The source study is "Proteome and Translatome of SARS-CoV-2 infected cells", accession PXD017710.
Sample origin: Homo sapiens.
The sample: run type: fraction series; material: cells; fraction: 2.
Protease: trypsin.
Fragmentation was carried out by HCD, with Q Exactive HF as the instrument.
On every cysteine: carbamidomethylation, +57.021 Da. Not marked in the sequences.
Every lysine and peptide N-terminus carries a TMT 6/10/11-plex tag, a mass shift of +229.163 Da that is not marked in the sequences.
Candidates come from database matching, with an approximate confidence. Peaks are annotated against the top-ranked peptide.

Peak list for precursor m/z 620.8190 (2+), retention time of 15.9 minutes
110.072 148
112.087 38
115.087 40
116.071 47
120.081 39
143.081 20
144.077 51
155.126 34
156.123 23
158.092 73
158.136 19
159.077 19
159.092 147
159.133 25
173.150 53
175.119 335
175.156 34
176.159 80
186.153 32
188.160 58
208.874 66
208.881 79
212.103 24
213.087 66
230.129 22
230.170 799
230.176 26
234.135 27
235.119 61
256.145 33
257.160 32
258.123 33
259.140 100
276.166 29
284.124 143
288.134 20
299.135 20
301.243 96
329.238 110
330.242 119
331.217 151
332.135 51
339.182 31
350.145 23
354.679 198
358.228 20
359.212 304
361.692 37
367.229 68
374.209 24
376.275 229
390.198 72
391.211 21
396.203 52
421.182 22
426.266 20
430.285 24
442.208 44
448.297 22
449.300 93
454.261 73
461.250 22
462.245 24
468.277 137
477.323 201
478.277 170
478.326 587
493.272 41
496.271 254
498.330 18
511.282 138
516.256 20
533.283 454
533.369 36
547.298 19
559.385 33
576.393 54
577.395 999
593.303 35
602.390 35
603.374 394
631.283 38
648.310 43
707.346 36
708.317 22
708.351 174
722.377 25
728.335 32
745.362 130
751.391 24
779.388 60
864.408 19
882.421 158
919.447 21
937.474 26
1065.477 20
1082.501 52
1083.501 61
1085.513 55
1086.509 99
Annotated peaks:
175.119 → y1
276.166 → y2
462.245 → y3
533.283 → y4
648.310 → y5
745.362 → y6
882.421 → y7
359.212 → b1
496.271 → b2
708.351 → b4
354.679 → b4++
779.388 → b5
390.198 → b5++
158.092 → y1-NH3
259.140 → y2-NH3
516.256 → y4-NH3
631.283 → y5-NH3
728.335 → y6-NH3
864.408 → y7-H2O
331.217 → a1
468.277 → a2
751.391 → a5
284.124 → int(PDA)
350.145 → int(HPD)
421.182 → int(HPDA)
110.072 → immonium H
112.087 → immonium R-NH3
159.092 → immonium W
230.170 → whole tag
Candidates, best first:
1. EHPDAWTR, 0.99
Mods: only the fixed ones; Share of listed intensity explained: 43%; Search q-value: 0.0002; From protein: Exportin-1 (XPO1, O14980); Location: 55-62; Neutral mass: 1239.623 Da; Order not shown by the fragments: none
Probably mixed in: HSGPNSADSANDGFVR [z=3] - b2 454.261, y4 478.277, b3 511.282, y5 593.303, y6 707.346, b5 722.377, b9 1082.501